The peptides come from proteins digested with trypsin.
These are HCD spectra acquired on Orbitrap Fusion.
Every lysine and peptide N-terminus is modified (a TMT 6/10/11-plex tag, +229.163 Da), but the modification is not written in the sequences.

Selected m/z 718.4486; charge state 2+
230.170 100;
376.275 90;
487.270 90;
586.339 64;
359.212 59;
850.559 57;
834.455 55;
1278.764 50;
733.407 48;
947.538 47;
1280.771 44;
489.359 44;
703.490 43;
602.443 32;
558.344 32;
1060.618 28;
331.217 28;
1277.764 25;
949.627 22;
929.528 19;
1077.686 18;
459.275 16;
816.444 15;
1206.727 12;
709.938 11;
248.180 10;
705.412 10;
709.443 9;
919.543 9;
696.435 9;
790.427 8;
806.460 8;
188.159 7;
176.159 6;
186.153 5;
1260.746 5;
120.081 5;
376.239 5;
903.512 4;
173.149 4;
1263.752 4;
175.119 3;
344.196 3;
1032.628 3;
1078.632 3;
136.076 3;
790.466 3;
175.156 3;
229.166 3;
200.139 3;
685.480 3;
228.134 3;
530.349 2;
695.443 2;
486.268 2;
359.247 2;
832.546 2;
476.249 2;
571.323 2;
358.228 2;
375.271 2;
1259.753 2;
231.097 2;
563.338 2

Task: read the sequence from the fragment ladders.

Since the precursor at m/z 718.4486 has charge 2+, its neutral mass is 1434.883 Da.

Beginning at water plus a proton (19.018), read the y ions from the C-terminus:
y1 376.275: +357.257 = K(+229.16)
y2 489.359: +113.084 = L/I
y3 602.443: +113.084 = L/I
y4 703.490: +101.047 = T
y5 850.559: +147.069 = F
y6 949.627: +99.068 = V
y7 1077.686: +128.059 = Q
Gap between the last y ion and the whole peptide (MH+): 358.20 = E with the terminal +229.16

b ladder (N-terminus first), start = proton (1.007):
b1 359.212: +358.205 = E with the terminal +229.16
b2 487.270: +128.058 = Q
b3 586.339: +99.069 = V
b4 733.407: +147.068 = F
b5 834.455: +101.048 = T
b6 947.538: +113.083 = L/I
b7 1060.618: +113.080 = L/I
Final b -> MH+ less water: 357.26 = K(+229.16)

The peptide that matches is EQVFTLIK, with a calculated mass of 1434.885 Da. The masses do not tell L from I, so that choice is not read from the ladders.

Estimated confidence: very high
Fragment assignments: whole tag 230.170, y1 376.275, b2 487.270, b3 586.339, b1 359.212, y5 850.559, b5 834.455, b4 733.407, b6 947.538, y2 489.359, y4 703.490, y3 602.443, a3 558.344, b7 1060.618, a1 331.217, y6 949.627, b6-H2O 929.528, y7 1077.686, a2 459.275, b5-H2O 816.444, precursor-NH3^2 709.938, a4 705.412, precursor-H2O^2 709.443, a6 919.543, a5 806.460, immonium F 120.081, a7 1032.628, int QV-CO 200.139, y4-H2O 685.480, int QV 228.134, y1-NH3 359.247, y5-H2O 832.546, int QVFT 476.249